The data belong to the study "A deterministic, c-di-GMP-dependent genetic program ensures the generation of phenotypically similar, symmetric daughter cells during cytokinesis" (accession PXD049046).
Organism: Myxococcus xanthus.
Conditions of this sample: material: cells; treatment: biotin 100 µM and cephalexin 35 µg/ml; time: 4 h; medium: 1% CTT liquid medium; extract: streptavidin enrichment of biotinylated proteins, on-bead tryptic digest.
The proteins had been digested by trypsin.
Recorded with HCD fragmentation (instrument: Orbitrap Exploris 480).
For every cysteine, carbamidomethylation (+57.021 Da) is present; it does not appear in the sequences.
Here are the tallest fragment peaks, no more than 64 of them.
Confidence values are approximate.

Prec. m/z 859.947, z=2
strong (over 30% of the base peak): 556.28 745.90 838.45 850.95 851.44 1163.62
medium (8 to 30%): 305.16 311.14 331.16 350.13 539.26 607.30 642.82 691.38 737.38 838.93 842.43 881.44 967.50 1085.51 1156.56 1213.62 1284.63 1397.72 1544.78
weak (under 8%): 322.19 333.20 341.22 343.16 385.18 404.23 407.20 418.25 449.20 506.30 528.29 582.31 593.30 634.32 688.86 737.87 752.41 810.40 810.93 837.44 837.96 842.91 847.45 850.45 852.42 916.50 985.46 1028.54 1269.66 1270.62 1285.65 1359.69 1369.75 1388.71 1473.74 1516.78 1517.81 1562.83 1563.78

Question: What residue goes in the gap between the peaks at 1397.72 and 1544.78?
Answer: Spacing 147.06 -> phenylalanine (F), residue mass 147.07.

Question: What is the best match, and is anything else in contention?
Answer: VENGRPVEFGQALFR
Match probability: 0.99

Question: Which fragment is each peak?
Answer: y2 +FR (322.19), y4 +AL (506.30), y6 +GQ (691.38), y7 +F (838.45), y8 +E (967.50), y10 +PV (1163.62), y10++ (582.31), y12++ +GR (688.86), y13++ +N (745.90), y14++ +E (810.40), b3 +VEN (343.16), b5 +GR (556.28), b7 +PV (752.41), b8 +E (881.44), b11 +FGQ (1213.62), b11++ (607.30), b12 +A (1284.63), b12++ (642.82), b13 +L (1397.72), b14 +F (1544.78), y2-NH3 (305.16), y3-NH3 (418.25), y12-NH3 (1359.69), y13-NH3 (1473.74), y13-NH3++ (737.38), b5-NH3 (539.26), a5 (528.29), a14 (1516.78), prec-H2O++ (850.95), prec-NH3++ (851.44)

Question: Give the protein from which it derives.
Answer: Biotin carboxyl carrier protein of acetyl-CoA carboxylase (BHS09_28860, A0AAE6KUQ6), residues 181 to 195; it is shared, with other genes numbering 1.

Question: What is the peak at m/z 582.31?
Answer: What appears at m/z 582.31 is y10++, namely the last 10 residues (PVEFGQALFR), charge 2+.